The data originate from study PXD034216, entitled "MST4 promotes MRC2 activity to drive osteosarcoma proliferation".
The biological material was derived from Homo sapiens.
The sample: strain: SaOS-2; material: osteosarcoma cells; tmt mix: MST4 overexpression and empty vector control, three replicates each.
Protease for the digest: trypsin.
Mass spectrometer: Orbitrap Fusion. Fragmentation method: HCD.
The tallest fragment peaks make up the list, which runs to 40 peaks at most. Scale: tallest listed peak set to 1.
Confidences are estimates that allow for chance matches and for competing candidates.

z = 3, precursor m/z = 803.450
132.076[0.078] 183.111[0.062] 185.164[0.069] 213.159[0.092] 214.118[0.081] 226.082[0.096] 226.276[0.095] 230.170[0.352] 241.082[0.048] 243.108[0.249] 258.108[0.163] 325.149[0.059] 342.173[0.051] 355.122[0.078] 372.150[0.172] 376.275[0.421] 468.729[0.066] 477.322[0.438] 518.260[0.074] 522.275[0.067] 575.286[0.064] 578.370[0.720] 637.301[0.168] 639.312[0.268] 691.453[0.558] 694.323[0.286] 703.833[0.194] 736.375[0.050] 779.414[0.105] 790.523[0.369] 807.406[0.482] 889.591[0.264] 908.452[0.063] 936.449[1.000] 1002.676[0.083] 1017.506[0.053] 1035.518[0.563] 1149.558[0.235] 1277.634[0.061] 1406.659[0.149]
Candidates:
1. [TMT6plex]-YEDGIEVNQEIVVITTK[TMT6plex], secure, 99%
Molecular formula: C102[13C]8H180N22[15N]2O35; Theoretical neutral mass: 2407.3252 Da; Matched intensity: 84%; Backbone bonds with an ion: 14 of 16; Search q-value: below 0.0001; From protein: H/ACA ribonucleoprotein complex subunit DKC1 (DKC1, O60832); Order not shown by the fragments: Y1-E2, Q9-E10
Fragment annotation:
  185.164 IV-CO internal
  213.159 IV internal
  214.118 VN internal
  230.170 whole tag
  243.108 NQ internal
  258.108 QE internal
  372.150 NQE internal
  376.275 y(1)
  477.322 y(2)
  522.275 b(2)
  578.370 y(3)
  637.301 b(3)
  691.453 y(4)
  694.323 b(4)
  779.414 a(5)
  790.523 y(5)
  807.406 b(5)
  889.591 y(6)
  908.452 a(6)
  936.449 b(6)
  1002.676 y(7)
  1017.506 b(7)-H2O
  1035.518 b(7)
  1149.558 b(8)
  1406.659 b(10)